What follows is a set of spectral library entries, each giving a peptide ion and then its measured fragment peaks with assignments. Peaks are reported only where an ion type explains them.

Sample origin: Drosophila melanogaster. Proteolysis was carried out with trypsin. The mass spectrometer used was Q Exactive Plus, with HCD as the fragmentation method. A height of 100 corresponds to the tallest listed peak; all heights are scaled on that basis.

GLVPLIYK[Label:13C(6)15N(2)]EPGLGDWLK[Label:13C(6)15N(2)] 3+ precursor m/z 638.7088
136.08 18 Imm-Y
137.12 24 y1-H2O
143.12 36 a2
155.13 13 y1
159.09 6 Imm-W
169.13 6 internal-VP-CO
171.11 42 b2
183.15 42 internal-PL-CO
197.13 7 internal-VP
211.14 49 internal-PL
270.18 17 b3
300.18 10 internal-YK[Label:13C(6)15N(2)]
324.23 21 internal-PLI
447.25 20 y8^2
454.29 11 y3
487.29 7 internal-PLIY
542.31 7 internal-IYK[Label:13C(6)15N(2)]E
548.98 68 y14^3
579.83 7 y10^2
623.40 8 internal-PLIYK[Label:13C(6)15N(2)]
626.34 13 y5
661.36 21 y11^2
717.90 39 y12^2
752.45 14 internal-PLIYK[Label:13C(6)15N(2)]E
774.44 21 y13^2
796.44 8 y7
822.97 100 y14^2
872.50 9 y15^2
893.50 55 y8
1022.54 19 y9
1158.65 13 y10
1321.71 20 y11
1434.81 6 y12
Chance of being right: 99%

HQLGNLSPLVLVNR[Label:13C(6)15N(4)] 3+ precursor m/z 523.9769
110.07 18 Imm-H
185.13 16 y1
266.12 12 b2
366.69 17 b7-H2O^2
375.70 12 b7^2
398.24 25 y3
410.77 42 y7^2
511.32 46 y4
550.27 55 b5
610.39 67 y5
663.36 36 b6
723.48 22 y6
732.38 24 b7-H2O
750.39 24 b7
820.53 100 y7
Chance of being right: 99%

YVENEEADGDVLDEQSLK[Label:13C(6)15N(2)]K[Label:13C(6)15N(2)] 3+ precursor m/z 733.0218
155.13 7 y1
201.12 3 internal-SL
226.08 9 internal-EN-H2O
229.12 5 internal-VE
235.14 100 a2
241.08 3 internal-EE-H2O
244.09 9 internal-EN
259.09 3 internal-EE
263.14 29 b2
291.24 6 y2
355.12 7 internal-ENE-H2O
373.14 7 internal-ENE
392.18 4 b3
488.79 4 y8^2
491.35 7 y4
538.32 4 y9^2
619.41 3 y5
624.35 9 y11^2
635.27 3 b5
681.86 14 y12^2
717.38 23 y13^2
727.35 3 precursor-NH3^3
748.45 12 y6
772.89 7 y14-H2O^2
781.90 17 y14^2
837.41 6 y15-H2O^2
846.42 13 y15^2
863.48 23 y7
894.93 4 y16-NH3^2
903.44 24 y16^2
958.96 26 y17-H2O^2
967.96 65 y17^2
976.56 23 y8
1017.50 8 y18^2
1075.63 9 y9
1122.42 4 b10
1190.66 3 y10
1247.68 14 y11
1362.71 11 y12
1433.75 8 y13
1562.79 4 y14
Chance of being right: 99%

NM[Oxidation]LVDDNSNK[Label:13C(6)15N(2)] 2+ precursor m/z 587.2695
86.10 12 Imm-L/I
87.06 8 a1
137.12 100 y1-H2O
155.13 9 y1
198.09 13 b2-CH4SO
245.06 18 b2-NH3
252.14 7 y2-NH3
262.09 82 b2
269.17 7 y2
311.17 7 b3-CH4SO
356.20 6 y3
358.14 6 b3-NH3
375.17 26 b3
453.22 6 y4-NH3
470.25 11 y4
555.27 8 precursor-CH4SO^2
555.78 10 precursor-CH4SO^2+i
567.26 10 y5-H2O
585.27 10 y5
700.30 52 y6
799.37 61 y7
912.45 64 y8
Chance of being right: 99%